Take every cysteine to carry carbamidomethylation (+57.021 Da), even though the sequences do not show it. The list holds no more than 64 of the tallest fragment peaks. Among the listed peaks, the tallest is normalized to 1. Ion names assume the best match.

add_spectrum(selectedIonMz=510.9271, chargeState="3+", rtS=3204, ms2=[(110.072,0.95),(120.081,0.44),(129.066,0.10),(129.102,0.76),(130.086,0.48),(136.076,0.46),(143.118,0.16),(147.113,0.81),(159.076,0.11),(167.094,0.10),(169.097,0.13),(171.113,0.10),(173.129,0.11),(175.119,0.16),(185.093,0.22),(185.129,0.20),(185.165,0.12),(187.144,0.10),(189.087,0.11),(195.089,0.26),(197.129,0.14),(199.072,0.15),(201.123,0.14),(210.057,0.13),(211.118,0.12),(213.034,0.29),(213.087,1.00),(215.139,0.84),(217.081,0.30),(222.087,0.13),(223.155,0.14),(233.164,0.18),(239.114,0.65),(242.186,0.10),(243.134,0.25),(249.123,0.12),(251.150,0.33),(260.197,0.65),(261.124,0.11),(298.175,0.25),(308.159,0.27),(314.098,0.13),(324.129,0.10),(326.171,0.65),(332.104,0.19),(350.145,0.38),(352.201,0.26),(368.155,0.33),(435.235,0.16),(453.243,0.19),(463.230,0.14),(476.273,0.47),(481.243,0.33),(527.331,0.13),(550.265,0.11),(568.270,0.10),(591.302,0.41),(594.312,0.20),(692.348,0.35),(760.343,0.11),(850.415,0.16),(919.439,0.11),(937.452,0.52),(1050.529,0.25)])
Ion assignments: 110.07 is H immonium, 215.14 is a2, 147.11 is y1, 129.10 is y1-H2O, 260.20 is y2, 239.11 is internal-TH, 326.17 is b3-H2O, 937.45 is y9, 130.09 is y1-NH3, 476.27 is y4, 591.30 is y5, 350.15 is internal-ETH-H2O, 692.35 is y6, 251.15 is internal-HL, 481.24 is b4, 368.16 is internal-ETH, 217.08 is internal-TD, 352.20 is internal-THL, 243.13 is b2, 1050.53 is y10, 453.24 is a4, 850.42 is y8, 199.07 is internal-TD-H2O, 223.16 is internal-HL-CO, 463.23 is b4-H2O, 201.12 is internal-LS, 211.12 is internal-TH-CO, 159.08 is internal-GT, 189.09 is internal-TD-CO, 919.44 is y9-H2O, 173.13 is internal-LS-CO, 242.19 is y2-H2O
Best candidate: LETHLSGTTDSELK (prob. 99%)
Mods: none | Formula: C64H107N17O26 | Theoretical neutral mass: 1529.7573 Da | Error: +1.4 ppm | Explained intensity: 64% | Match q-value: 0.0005 | Protein match: Transcellular chaperone signaling (X)cross tissue (txt-6, B1GRJ8) | Location: 106-119 | Measured neutral mass: 1529.759 Da | Order not shown by the fragments: L1-E2, T3-H4, G7-T8, S11-E12

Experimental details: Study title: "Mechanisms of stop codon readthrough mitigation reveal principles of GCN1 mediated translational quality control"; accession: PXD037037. Species in the dataset: Caenorhabditis elegans and Homo sapiens. The sample was digested using trypsin. Spectra were acquired by HCD fragmentation; the instrument was Q Exactive HF.